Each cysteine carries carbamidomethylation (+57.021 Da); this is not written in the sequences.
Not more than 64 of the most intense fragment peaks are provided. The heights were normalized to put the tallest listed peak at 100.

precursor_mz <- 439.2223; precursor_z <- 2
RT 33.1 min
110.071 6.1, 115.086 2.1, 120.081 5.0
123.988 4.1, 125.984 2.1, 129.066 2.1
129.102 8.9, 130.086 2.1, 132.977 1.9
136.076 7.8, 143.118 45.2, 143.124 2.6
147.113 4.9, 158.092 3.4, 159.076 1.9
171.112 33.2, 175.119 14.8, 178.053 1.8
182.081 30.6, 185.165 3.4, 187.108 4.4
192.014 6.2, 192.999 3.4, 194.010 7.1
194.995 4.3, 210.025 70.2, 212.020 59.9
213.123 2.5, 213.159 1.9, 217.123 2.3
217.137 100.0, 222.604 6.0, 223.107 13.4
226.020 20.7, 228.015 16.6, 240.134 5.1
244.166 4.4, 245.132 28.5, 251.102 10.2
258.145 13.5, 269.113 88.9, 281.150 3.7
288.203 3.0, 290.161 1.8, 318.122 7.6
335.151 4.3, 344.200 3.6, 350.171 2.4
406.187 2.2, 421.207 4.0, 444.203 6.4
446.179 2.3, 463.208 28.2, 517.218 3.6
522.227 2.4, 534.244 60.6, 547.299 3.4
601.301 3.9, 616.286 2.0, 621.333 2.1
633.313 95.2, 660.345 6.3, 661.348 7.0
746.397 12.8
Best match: MIVAGACR - firm, 99%
Mods: only the fixed ones
Chemical formula: C35H64N12O10S2
Theoretical neutral mass: 876.4310 Da
Precursor error: -1.1 ppm
Matched intensity: 49%
Backbone bonds with an ion: 7 of 7
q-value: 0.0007
Order not shown by the fragments: none
Peaks accounted for: 175.119 y1; 335.151 y2; 406.187 y3; 463.208 y4; 534.244 y5; 633.313 y6; 746.397 y7; 245.132 b2; 344.200 b3; 158.092 y1-17; 318.122 y2-17; 446.179 y4-17; 517.218 y5-17; 616.286 y6-17; 217.137 a2; 129.066 int AG; 143.118 int VA-28; 171.112 int VA; 185.165 int IV-28; 213.159 int IV

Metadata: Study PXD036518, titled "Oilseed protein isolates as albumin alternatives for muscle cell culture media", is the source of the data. Conditions of this sample: organism: Brassica napus; material: rapeseed protein isolate; extract: alkaline extraction, acid precipitation, soluble at pH 7.2, ultrafiltration 3 kDa. Digest: trypsin. Note that the data were acquired on Orbitrap Exploris 480 with HCD fragmentation.